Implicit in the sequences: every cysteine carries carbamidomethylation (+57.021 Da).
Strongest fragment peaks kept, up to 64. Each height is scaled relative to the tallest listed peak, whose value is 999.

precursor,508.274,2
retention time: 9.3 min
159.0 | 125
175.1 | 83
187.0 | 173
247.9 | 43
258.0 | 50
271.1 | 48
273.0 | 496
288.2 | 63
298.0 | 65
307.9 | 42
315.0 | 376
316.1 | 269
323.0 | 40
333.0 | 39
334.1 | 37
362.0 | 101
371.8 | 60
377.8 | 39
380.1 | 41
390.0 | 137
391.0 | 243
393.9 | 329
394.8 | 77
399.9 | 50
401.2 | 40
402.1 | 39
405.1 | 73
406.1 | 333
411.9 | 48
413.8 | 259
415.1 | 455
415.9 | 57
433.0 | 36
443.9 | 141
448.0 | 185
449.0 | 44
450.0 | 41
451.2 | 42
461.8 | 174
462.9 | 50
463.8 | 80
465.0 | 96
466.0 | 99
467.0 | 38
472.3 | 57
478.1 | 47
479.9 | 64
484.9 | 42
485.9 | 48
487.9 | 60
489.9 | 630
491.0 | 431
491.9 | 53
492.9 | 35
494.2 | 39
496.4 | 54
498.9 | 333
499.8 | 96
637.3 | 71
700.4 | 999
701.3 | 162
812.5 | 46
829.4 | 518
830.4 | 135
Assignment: SVEPSDLIR [near certain, 99%]
Modified residues: none; Chemical formula: C43H74N12O16; Species: Mus musculus
Ions assigned:
a2	159.0
y1	175.1
b2	187.0
b3-H2O	298.0
b3	316.1
y3	401.2
y7++	415.1
y8++	465.0
precursor-H2O++	498.9
y6	700.4
y6 M+1	701.3
y7	829.4
y7 M+1	830.4

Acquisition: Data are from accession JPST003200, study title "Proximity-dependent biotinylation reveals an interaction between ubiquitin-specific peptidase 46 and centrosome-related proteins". Species of origin: Mus musculus. The sample: strain: Neuro2a; material: cells; treatment: biotin; extract: streptavidin pull-down, SDS-PAGE gel slice, in-gel trypsin digest; method: nanoLC C18, LTQ-Orbitrap Velos Pro, data-dependent CID. The peptides come from proteins digested with trypsin. Low-resolution MS/MS; allow 0.5 m/z on fragment masses.